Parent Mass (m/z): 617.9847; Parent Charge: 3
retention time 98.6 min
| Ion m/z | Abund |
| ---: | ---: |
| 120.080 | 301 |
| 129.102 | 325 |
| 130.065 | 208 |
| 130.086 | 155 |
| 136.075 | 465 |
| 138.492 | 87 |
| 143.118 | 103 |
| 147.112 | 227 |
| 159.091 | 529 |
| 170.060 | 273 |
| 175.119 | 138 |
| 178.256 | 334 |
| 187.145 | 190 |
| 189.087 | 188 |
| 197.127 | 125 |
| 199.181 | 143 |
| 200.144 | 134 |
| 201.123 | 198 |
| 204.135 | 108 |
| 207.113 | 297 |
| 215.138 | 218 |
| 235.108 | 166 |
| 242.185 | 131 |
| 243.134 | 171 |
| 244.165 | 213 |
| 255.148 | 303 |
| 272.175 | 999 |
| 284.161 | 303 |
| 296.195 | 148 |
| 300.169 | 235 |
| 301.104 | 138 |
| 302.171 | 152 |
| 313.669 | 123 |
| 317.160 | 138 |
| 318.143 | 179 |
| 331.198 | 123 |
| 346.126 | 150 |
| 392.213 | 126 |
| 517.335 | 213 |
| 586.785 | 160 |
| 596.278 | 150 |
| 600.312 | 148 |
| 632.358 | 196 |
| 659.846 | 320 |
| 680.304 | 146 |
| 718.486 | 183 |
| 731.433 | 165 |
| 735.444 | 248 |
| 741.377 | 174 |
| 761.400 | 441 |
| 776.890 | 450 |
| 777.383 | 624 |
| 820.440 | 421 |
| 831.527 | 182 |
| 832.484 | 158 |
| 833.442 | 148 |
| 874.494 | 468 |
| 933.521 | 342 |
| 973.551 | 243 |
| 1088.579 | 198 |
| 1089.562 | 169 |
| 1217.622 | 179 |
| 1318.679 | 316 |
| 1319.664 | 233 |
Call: WIAYTEDVLEDLKEK, very strong
Mods: none | Elemental formula: C85H130N18O28 | Calculated monoisotopic mass: 1850.9302 Da | Error: +1.1 ppm | Matched intensity: 50% | Bond coverage: 12 of 14 | Neutral mass: 1850.932 Da | Order not shown by the fragments: L12-E14
Peaks accounted for:
129.10,y1-H2O
130.09,y1-NH3
136.08,imm(Y)
147.11,y1
159.09,imm(W)
207.11,AY-CO internal
215.14,LE-CO internal
235.11,AY internal
242.19,LK internal
243.13,LE internal
272.18,a2
300.17,b2
346.13,TED internal
517.34,y4
600.31,y10-H2O++
632.36,y5
659.85,y11++
741.38,y12++
761.40,y6
776.89,y13++
833.44,y14++
874.49,y7
973.55,y8
1088.58,y9
1217.62,y10
1318.68,y11

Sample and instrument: Sample conditions: organism: Saccharomyces cerevisiae. Proteins were subjected to digestion with trypsin. Fragmentation method: HCD.